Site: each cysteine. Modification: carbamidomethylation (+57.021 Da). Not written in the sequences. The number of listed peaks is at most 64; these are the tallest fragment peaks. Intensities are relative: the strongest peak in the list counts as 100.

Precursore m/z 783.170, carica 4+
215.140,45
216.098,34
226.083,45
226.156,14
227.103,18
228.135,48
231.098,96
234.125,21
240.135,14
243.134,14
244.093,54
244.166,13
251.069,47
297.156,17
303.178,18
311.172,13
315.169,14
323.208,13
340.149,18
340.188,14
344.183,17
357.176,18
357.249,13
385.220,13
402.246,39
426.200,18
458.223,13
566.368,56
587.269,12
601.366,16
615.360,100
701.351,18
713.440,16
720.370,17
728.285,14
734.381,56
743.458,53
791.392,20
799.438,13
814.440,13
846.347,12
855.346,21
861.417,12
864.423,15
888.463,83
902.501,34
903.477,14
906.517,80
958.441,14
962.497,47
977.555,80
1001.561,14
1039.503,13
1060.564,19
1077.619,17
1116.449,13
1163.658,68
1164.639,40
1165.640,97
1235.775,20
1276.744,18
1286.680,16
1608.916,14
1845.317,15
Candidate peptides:
  NVTELNEPLSNEERNLLSVAYKNVVGAR isolated at M+1 (55%)
  NVTELNEPLSN[+0.9840]EERNLLSVAYKNVVGAR (20%)
  NVTELNEPLSNEERN[+0.9840]LLSVAYKNVVGAR (15%)
Taxon: Homo sapiens
Neutral mass: 3128.651 Da (M+1 peak)
Fragment matches (first sequence):
int. VGA	228.135
b3-H2O	297.156
y3	303.178
b3	315.169
int. EPL	340.188
int. TEL	344.183
int. ELN	357.176
y4-NH3	385.220
y4	402.246
b4-H2O	426.200
int. TELN	458.223
y6	615.360
y7	743.458
b15-H2O++	861.417
y8	906.517
y9	977.555
y11	1163.658
y12	1276.744
y23++	1286.680

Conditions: The specimen is from Homo sapiens. Conditions of this sample: material: colon mucosa biopsy (sigmoid); clinical group: ulcerative colitis (non-inflamed tissue); method: nanoLC C18, Q Exactive Plus, positive DDA, label-free. The enzyme used for digestion was trypsin. Dissociation method: HCD.